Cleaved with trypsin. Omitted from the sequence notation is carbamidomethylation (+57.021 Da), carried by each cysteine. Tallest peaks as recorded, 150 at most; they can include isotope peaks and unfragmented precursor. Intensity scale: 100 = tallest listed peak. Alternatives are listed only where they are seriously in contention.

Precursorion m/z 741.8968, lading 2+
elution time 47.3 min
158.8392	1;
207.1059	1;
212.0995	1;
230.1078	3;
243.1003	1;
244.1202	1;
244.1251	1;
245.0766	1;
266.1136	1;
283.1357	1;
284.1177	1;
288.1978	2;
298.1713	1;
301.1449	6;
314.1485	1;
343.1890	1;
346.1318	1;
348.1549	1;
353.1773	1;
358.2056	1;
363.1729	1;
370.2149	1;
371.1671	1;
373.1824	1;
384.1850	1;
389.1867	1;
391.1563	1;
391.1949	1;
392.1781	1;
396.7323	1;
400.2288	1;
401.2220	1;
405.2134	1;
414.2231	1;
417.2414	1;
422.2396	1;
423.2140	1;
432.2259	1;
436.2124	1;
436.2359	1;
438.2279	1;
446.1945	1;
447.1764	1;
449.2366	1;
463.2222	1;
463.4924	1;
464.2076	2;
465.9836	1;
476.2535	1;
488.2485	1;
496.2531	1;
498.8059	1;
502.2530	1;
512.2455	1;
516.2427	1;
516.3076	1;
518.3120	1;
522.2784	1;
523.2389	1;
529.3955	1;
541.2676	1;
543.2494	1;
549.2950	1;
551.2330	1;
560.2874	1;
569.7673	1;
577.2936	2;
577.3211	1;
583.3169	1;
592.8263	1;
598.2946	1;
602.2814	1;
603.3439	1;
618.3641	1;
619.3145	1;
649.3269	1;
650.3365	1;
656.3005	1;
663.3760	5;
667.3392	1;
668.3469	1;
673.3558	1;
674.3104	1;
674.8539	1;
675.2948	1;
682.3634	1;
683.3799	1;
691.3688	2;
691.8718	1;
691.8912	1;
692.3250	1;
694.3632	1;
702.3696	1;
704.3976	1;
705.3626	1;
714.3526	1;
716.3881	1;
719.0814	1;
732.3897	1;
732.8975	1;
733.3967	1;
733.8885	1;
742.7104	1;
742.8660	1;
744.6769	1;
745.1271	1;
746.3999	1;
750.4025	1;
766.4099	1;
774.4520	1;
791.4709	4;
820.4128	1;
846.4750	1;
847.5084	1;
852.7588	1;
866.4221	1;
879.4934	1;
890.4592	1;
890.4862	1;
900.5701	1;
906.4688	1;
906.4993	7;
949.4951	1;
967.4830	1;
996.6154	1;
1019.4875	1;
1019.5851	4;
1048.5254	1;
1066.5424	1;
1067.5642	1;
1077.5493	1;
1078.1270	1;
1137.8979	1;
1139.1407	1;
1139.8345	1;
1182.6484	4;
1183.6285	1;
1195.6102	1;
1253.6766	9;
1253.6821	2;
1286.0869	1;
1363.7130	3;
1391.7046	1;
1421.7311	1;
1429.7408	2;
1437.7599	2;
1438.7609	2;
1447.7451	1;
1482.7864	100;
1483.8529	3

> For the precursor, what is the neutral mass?
The m/z less the proton mass (1.00728), all multiplied by 2, is 1481.779 Da.

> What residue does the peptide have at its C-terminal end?
It is arginine (R).

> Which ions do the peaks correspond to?
y2 +LR	288.1978
y3 +E	417.2414
y4 +V	516.3076
y5 +F	663.3760
y6 +K	791.4709
y7 +D	906.4993
y8 +I	1019.5851
y9 +Y	1182.6484
y10 +A	1253.6821
y11²⁺ +Q	691.3688
b2 +TQ	230.1078
b3 +A	301.1449
b4 +Y	464.2076
b5 +I	577.2936
b6 +D	692.3250
b7 +K	820.4128
b8 +F	967.4830
b9 +V	1066.5424
b10 +E	1195.6102
b10²⁺	598.2946
y6-NH3	774.4520
y9-NH3²⁺	583.3169
y11-H2O	1363.7130
y11-H2O²⁺	682.3634
b2-H2O	212.0995
b3-H2O	283.1357
b3-NH3	284.1177
b4-H2O	446.1945
b4-NH3	447.1764
b6-H2O	674.3104
b6-NH3	675.2948
b9-H2O	1048.5254
a4	436.2124
a5	549.2950
p-H2O²⁺	732.8975
p-NH3²⁺	733.3967
p	1482.7864
internal DKF	391.1949
internal YID	392.1781
y11²⁺ iso1	691.8718

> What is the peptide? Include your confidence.
#1 TQAYIDKFVELR, probability 99%

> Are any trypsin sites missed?
Missed after K7; count 1.